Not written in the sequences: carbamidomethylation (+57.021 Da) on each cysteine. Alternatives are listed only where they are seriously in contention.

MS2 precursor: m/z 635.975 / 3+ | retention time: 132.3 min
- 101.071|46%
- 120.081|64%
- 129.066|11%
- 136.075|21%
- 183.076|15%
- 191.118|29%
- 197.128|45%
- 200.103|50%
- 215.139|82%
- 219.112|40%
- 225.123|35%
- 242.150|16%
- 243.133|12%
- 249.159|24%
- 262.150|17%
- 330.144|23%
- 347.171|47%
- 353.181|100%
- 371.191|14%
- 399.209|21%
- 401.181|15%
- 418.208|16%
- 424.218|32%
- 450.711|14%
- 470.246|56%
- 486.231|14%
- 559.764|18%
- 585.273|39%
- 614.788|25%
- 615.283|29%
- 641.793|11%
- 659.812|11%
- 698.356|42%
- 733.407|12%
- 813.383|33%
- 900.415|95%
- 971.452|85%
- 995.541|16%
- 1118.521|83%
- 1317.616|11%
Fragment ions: 101.071 immonium Q, 120.081 immonium F, 191.118 AF-CO internal, 200.103 QA internal, 215.139 a2, 219.112 AF internal, 225.123 b2-H2O, 242.150 LQ internal, 243.133 b2, 262.150 y2, 347.171 QAF internal, 353.181 b3-H2O, 371.191 b3, 399.209 y3, 418.208 QAFA internal, 424.218 b4-H2O, 450.711 y8++, 470.246 y4, 486.231 y9++, 559.764 y10++, 585.273 y5, 614.788 y11-H2O++, 615.283 y11-NH3++, 698.356 y6, 813.383 y7, 900.415 y8, 971.452 y9, 1118.521 y10, 1317.616 y12
Ranking:
#1 ELQAFAQFASDLDAHSR [0.99]
Mods: none | Theoretical neutral mass: 1904.9017 Da | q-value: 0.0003 | Stretches of unproven order: E1-L2, A4-F5, A6-Q7, S16-R17

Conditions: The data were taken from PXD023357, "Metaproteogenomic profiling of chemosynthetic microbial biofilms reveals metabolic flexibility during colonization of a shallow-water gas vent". The protein sample was treated with trypsin for digestion.